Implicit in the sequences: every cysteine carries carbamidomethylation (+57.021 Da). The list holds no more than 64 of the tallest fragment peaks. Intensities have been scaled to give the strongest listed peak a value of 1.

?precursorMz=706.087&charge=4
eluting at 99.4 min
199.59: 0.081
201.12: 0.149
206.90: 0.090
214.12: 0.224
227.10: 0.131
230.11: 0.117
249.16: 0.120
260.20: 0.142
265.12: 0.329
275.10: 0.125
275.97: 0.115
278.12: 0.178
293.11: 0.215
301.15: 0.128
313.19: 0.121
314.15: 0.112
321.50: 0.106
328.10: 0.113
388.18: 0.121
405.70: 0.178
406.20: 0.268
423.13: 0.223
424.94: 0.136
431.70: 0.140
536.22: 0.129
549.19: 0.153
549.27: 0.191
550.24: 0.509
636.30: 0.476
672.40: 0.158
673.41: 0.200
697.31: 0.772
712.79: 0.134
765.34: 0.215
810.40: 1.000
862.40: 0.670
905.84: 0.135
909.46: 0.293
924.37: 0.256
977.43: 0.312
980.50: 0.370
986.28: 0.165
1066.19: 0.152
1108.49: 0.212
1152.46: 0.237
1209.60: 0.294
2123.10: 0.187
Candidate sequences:
1) FDCLCDLYNVVNVTQAVIFCNTR | 90%
Modifications: only the fixed ones
Matched intensity: 39%
Backbone bonds with an ion: 9 of 22
Precursor neutral mass: 2820.319 Da
Order not shown by the fragments: F1-C3, C5-L7, Y8-V13, T14-Q15, C20-R23
Fragment annotation:
199.59: 0.081 ?
201.12: 0.149 ?
206.90: 0.090 ?
214.12: 0.224 ?
227.10: 0.131 ?
230.11: 0.117 ?
249.16: 0.120 ?
260.20: 0.142 ?
265.12: 0.329 ?
275.10: 0.125 ?
275.97: 0.115 ?
278.12: 0.178 ?
293.11: 0.215 ?
301.15: 0.128 int(TQA)
313.19: 0.121 int(NVV)
314.15: 0.112 ?
321.50: 0.106 ?
328.10: 0.113 ?
388.18: 0.121 ?
405.70: 0.178 y(6) 2+
406.20: 0.268 ?
423.13: 0.223 b(3)
424.94: 0.136 ?
431.70: 0.140 ?
536.22: 0.129 b(4)
549.19: 0.153 ?
549.27: 0.191 ?
550.24: 0.509 y(4)
636.30: 0.476 ?
672.40: 0.158 ?
673.41: 0.200 ?
697.31: 0.772 y(5)
712.79: 0.134 ?
765.34: 0.215 ?
810.40: 1.000 y(6)
862.40: 0.670 ?
905.84: 0.135 ?
909.46: 0.293 y(7)
924.37: 0.256 b(7)
977.43: 0.312 ?
980.50: 0.370 y(8)
986.28: 0.165 ?
1066.19: 0.152 ?
1108.49: 0.212 ?
1152.46: 0.237 ?
1209.60: 0.294 y(10)
2123.10: 0.187 ?

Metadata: Apparently 1 µg total protein injected on a Q Exactive with a 12 cm column at room temperature; acetic acid may have been used in extraction. The digestion used trypsin. Fragmentation: HCD.